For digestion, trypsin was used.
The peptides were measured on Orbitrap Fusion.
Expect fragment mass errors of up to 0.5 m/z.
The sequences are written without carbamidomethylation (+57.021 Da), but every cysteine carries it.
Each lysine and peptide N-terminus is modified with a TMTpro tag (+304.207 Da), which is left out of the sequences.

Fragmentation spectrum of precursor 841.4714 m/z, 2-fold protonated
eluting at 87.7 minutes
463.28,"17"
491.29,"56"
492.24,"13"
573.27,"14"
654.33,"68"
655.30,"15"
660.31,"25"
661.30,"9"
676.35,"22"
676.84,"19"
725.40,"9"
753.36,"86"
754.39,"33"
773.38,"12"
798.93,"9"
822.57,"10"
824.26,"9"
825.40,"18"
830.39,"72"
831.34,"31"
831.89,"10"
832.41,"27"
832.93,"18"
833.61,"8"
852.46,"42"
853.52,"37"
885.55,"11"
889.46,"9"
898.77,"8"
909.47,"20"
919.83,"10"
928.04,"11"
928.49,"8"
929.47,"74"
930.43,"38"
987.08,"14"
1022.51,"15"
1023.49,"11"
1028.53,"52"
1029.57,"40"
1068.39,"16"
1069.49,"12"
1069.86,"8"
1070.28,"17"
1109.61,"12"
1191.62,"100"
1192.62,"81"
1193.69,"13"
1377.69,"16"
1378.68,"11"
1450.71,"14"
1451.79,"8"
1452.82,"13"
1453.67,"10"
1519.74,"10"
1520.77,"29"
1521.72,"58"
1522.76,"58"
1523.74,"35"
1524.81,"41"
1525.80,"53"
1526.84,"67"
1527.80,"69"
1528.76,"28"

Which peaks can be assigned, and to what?
  573.27 y6
  660.31 y7 +S
  773.38 y8 +L
  830.39 y9 +G
  929.47 y10 +V
  1028.53 y11 +V
  1191.62 y12 +Y
  491.29 b1 +W
  654.33 b2 +Y
  753.36 b3 +V
  852.46 b4 +V
  909.47 b5 +G
  1022.51 b6 +L
  1109.61 b7 +S
  1450.71 b11
  463.28 a1
  725.40 a3
  492.24 b1 isotope
  655.30 b2 isotope
  661.30 y7 isotope
  754.39 b3 isotope
  831.34 y9 isotope
  930.43 y10 isotope
  1023.49 b6 isotope
  1029.57 y11 isotope
  1192.62 y12 isotope
  1451.79 b11 isotope

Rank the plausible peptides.
- WYVVGLSGNAVGR, probability 99%